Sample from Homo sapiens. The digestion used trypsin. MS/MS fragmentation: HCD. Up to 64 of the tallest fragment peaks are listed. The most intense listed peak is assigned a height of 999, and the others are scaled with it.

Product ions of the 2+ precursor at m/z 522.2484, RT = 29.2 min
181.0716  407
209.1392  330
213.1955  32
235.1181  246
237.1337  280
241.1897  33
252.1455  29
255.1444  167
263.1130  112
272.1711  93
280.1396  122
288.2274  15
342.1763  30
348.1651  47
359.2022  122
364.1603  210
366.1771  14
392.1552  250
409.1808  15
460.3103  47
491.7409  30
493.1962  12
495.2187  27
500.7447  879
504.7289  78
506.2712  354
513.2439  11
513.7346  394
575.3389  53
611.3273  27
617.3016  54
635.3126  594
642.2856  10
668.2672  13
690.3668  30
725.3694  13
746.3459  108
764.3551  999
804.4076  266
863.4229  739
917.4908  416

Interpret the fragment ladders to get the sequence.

With m/z 522.2484 and charge 2+, the precursor has a neutral mass of 1042.482 Da.

y ladder (C-terminus first), start = water + proton (19.018):
y2 272.1711: +253.1533 = a gap consistent with P + R
y3 359.2022: +87.0311 = S
y4 506.2712: +147.0690 = F
y5 635.3126: +129.0414 = E
y6 764.3551: +129.0425 = E
y7 863.4229: +99.0678 = V
The gap from the last y ion to the whole peptide (MH+) is 180.07, which corresponds to H with the terminal +43.01

b series, reading in from the N-terminus, initial value a proton (1.007):
b1 181.0716: +180.0643 = H with the terminal +43.01
b2 280.1396: +99.0680 = V
b3 409.1808: +129.0412 = E

These steps get as far as [Carbamyl]-HVEEFS[253.1533], leaving the gaps open.

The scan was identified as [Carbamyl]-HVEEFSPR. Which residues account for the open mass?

253.1533 = PR (calculated 253.154)
Its calculated mass is 1042.483 Da, and the precursor gives 1042.482.

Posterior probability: 99%
Peak assignments: y6 at 764.36, y7 at 863.42, y5 at 635.31, b1 at 181.07, precursor-NH3++ at 513.73, y4 at 506.27, y2-NH3 at 255.14, y3 at 359.20, b2 at 280.14, y6-H2O at 746.35, y2 at 272.17, y5-H2O at 617.30, y3-NH3 at 342.18, a2 at 252.15, b3 at 409.18, precursor-H2O++ at 513.24